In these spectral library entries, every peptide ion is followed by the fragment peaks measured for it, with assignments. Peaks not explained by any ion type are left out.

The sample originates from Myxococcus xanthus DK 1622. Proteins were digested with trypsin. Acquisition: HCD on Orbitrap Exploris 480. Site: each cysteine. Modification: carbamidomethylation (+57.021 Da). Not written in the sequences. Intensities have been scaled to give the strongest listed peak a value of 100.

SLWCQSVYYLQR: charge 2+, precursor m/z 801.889
303.18  22 <y2>; 387.20  25 <b3>; 416.26  31 <y3>
579.33  42 <y4>; 693.32  22 <y10-NH3^2+>; 742.39  85 <y5>
841.46  33 <y6>; 928.49  100 <y7>; 1056.55  86 <y8>
1216.58  96 <y9>
Match probability: 99%

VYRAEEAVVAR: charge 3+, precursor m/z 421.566
345.22  100 <y3>; 444.29  53 <y4>; 491.77  9 <y9-H2O^2+>
500.78  20 <y9^2+>; 515.33  28 <y5>; 573.31  18 <y10-H2O^2+>
582.31  86 <y10^2+>; 619.32  17 <b5>; 644.38  9 <y6>
748.36  38 <b6>; 819.40  52 <b7>
Match probability: 99%

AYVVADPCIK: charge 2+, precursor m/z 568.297
258.09  10 <int(PC)>; 334.18  29 <b3>; 371.17  9 <int(PCI)>
517.28  100 <y4>; 632.31  13 <y5>; 703.34  51 <y6>
802.41  70 <y7>; 901.48  42 <y8>
Match probability: 90%